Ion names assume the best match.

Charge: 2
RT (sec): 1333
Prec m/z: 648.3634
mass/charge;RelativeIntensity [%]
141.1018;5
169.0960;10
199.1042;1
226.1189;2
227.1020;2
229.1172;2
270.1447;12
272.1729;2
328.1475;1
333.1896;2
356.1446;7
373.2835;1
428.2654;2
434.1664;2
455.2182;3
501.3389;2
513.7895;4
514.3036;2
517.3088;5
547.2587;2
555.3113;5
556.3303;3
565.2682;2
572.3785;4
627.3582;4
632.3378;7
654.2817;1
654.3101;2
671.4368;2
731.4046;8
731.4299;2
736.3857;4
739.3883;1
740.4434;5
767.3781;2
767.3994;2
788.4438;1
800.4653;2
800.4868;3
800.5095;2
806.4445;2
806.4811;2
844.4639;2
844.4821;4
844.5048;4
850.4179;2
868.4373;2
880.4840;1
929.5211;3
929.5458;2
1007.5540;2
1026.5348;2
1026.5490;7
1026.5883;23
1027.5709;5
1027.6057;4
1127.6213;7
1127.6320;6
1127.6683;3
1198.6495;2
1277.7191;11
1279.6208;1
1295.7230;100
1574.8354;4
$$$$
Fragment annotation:
373.28: y3
501.34: y4
572.38: y5
671.44: y6
800.49: y7
929.52: y8
1026.59: y9
513.79: y9 2+
1127.63: y10
1198.65: y11
169.10: b2
270.14: b3
555.31: y10-H2O 2+
141.10: a2
1295.72: prec
328.15: TPE internal
356.14: PEE internal
455.22: PEEV internal
654.31: PEEVAQ internal
1027.61: y9 M+1
Matches:
  PATPEEVAQLLK [fairly high]
Theoretical neutral mass: 1294.7133 Da | Precursor mass error: -0.8 ppm | Explained intensity: 60% | Bond coverage: 9 of 11 | Observed mass: 1294.712 Da

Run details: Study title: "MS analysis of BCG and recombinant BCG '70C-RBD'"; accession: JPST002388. Recorded for this sample: organism: Mycobacterium bovis BCG; medium: Sauton medium; extract: SDS-PAGE gel band, in-gel trypsin digest. The peptides result from digestion with trypsin. Instrument | TripleTOF 5600.